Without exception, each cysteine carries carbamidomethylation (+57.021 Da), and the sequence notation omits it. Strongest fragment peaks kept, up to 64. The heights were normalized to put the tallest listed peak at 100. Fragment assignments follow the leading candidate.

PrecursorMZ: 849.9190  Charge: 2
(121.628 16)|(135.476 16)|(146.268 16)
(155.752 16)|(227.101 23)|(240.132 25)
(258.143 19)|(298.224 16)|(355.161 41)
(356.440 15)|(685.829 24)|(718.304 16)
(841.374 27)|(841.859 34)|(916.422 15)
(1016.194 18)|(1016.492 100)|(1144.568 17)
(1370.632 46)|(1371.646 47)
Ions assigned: 227.101: int. PE; 240.132: b(3)-H2O+; 258.143: b(3)+; 355.161: int. PEQ; 685.829: y(12)++; 1016.492: y(9)+; 1144.568: y(10)+; 1370.632: y(12)+; 1371.646: y(12)+ isotope
Proposed sequence: ISGAPEQPTENSELAR
Estimated probability: 0.90
Elemental formula: C70H115N21O28 | Bonds covered: 4 of 15

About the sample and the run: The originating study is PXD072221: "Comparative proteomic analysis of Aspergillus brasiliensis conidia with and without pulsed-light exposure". The sample was taken from Aspergillus brasiliensis CBS 101740. Protein digestion was performed with trypsin. The experiment used Q Exactive HF as its mass spectrometer.